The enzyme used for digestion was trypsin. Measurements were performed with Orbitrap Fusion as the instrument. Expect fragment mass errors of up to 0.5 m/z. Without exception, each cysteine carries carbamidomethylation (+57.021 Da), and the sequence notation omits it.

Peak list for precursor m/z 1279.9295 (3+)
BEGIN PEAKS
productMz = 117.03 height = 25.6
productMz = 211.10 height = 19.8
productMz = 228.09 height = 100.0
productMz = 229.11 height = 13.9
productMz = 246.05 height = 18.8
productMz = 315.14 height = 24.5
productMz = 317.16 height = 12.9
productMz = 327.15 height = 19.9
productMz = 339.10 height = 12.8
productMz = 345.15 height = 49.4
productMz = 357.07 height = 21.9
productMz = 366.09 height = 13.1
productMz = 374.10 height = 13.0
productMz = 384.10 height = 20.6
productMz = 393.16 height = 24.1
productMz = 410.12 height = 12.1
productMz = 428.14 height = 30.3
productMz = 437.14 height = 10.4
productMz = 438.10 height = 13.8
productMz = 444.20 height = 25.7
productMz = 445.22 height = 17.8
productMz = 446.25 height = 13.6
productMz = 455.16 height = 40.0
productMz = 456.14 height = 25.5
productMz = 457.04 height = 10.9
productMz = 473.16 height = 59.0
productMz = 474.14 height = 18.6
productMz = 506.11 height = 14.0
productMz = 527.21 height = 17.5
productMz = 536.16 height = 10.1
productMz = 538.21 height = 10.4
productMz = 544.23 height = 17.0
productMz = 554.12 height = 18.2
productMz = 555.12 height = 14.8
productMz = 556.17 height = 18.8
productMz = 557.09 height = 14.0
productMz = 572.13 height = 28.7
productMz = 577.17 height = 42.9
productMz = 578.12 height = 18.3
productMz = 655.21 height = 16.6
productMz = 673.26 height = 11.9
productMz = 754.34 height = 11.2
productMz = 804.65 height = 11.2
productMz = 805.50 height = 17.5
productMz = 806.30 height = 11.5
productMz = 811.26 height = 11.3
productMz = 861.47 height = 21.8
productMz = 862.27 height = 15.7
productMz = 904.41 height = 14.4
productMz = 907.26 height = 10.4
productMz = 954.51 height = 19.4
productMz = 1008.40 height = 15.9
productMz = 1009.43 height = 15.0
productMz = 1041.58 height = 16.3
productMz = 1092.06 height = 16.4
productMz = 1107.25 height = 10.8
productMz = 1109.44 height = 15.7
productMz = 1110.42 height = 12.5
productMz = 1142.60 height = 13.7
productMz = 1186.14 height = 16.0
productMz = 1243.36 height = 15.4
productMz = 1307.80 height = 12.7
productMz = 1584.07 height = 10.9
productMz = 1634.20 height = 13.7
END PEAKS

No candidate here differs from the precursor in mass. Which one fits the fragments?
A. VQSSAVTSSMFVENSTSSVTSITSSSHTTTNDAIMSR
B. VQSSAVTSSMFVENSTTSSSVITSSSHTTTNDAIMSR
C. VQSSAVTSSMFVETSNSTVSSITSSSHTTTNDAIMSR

Answer: B
Matched b and y ions per candidate: 22 for A, 24 for B and 20 for C.

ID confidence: 99%
Ion assignments:
mz,ion
393.16,y(3)
506.11,y(4)
577.17,y(5)
806.30,y(7)
907.26,y(8)
1008.40,y(9)
1109.44,y(10)
754.34,y(14)²⁺
861.47,y(16)²⁺
954.51,y(18)²⁺
1041.58,y(20)²⁺
1092.06,y(21)²⁺
1142.60,y(22)²⁺
1186.14,y(23)²⁺
1243.36,y(24)²⁺
1307.80,y(25)²⁺
1634.20,y(31)²⁺
228.09,b(2)
315.14,b(3)
473.16,b(5)
572.13,b(6)
673.26,b(7)
211.10,b(2)-NH3
384.10,b(4)-H2O
455.16,b(5)-H2O
655.21,b(7)-H2O
544.23,a(6)
474.14,b(5) M+1
578.12,y(5) M+1
1110.42,y(10) M+1